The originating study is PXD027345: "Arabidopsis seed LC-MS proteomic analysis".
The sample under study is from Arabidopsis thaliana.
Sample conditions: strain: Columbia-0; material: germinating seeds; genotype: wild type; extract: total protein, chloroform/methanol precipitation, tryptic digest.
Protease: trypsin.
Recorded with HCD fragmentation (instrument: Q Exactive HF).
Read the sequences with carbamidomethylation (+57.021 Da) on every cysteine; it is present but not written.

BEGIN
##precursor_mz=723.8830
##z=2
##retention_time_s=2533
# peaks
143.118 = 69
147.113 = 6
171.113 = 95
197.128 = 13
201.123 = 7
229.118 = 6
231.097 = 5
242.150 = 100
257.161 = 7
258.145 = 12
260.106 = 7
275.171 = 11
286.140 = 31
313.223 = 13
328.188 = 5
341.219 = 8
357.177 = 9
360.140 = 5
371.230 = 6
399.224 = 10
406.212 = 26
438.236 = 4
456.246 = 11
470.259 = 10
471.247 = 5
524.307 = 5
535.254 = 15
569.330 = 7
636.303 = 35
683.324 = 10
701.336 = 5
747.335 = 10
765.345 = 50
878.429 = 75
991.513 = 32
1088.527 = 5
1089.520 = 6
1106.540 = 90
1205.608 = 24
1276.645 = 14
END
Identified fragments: b3 at 242.150, b2 at 171.113, y9 at 1106.540, y7 at 878.429, a2 at 143.118, y6 at 765.345, y5 at 636.303, y8 at 991.513, int. AVD at 286.140, y3 at 406.212, y10 at 1205.608, y4 at 535.254, y11 at 1276.645, a4 at 313.223, y2-NH3 at 258.145, b5 at 456.246, y2 at 275.171, y6-H2O at 747.335, int. LAVD at 399.224, b4 at 341.219, b6 at 569.330, int. MQ at 260.106, int. DI-CO at 201.123, y2-H2O at 257.161, y9-NH3 at 1089.520, y1 at 147.113, int. DI at 229.118, int. DIIE at 471.247, int. ETE at 360.140, int. VDI at 328.188, y9-H2O at 1088.527, int. ET at 231.097, b5-H2O at 438.236
First choice: GLAVDIIETEMQK - 99%
Formula: C62H107N15O22S
Calculated mass: 1445.7436 Da
Precursor mass error: +5.4 ppm
Bonds covered: 11 of 12
Order not shown by the fragments: G1-L2